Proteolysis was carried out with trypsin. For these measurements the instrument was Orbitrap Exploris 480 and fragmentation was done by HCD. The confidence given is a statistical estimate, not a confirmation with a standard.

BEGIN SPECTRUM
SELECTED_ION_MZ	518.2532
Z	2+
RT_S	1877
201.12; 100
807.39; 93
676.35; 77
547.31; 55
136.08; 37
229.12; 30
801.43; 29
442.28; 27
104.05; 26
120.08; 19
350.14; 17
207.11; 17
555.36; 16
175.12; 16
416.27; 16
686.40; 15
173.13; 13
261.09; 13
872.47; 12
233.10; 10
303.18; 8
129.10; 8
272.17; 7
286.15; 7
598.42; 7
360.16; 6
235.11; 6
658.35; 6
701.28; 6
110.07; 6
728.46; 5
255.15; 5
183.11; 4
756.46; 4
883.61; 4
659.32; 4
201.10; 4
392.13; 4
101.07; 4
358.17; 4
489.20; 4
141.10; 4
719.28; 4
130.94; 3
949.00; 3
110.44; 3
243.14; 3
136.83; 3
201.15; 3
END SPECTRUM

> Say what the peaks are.
175.12 = y1 +R, 303.18 = y2 +Q, 416.27 = y3 +I, 547.31 = y4 +M, 676.35 = y5 +E, 807.39 = y6 +M, 229.12 = b2 +DL, 360.16 = b3 +M, 489.20 = b4 +E, 286.15 = y2-NH3, 658.35 = y5-H2O, 659.32 = y5-NH3, 201.12 = a2, 233.10 = int. ME-CO, 261.09 = int. ME, 392.13 = int. MEM, 101.07 = Q immonium, 104.05 = M immonium

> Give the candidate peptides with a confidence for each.
DLMEMIQR - 0.99

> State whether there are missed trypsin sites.
Missed sites: 0.

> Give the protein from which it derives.
ABC transporter ATP-binding protein (C3Y92_19650, A0A4V0YRC6, Solidesulfovibrio carbinolicus), residues 189 to 196.

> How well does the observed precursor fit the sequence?
The theoretical value, m/z 518.2517, yields a relative error of +2.9 ppm.